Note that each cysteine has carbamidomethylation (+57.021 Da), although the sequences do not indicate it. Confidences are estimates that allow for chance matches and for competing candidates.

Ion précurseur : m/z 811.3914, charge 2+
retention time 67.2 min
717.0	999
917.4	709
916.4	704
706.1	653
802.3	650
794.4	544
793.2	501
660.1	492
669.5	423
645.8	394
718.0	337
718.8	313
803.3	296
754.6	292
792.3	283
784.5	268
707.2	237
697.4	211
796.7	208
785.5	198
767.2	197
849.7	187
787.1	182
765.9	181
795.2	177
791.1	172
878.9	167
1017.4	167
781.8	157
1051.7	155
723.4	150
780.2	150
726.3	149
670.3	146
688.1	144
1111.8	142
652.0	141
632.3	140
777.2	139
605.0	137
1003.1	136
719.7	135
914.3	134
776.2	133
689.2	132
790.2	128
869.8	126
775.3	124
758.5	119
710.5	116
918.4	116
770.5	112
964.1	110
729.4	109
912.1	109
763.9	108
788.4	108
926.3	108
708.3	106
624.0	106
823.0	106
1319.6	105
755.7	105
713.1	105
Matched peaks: 916.4: y8; 660.1: y12 2+; 717.0: y13 2+; 688.1: b6-H2O; 706.1: b6 or y6; 1017.4: b9 or y9; 802.3: prec-H2O 2+
Assignment: [+42.0106]-M[+15.9949]NPFGTPITDETLK
Probability correct: 99%
Matched intensity: 26%; Bond coverage: 3 of 13; Precursor neutral mass: 1620.768 Da

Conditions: Digest: trypsin. The peptide ions were fragmented by CID. Fragment tolerance: 0.5 m/z.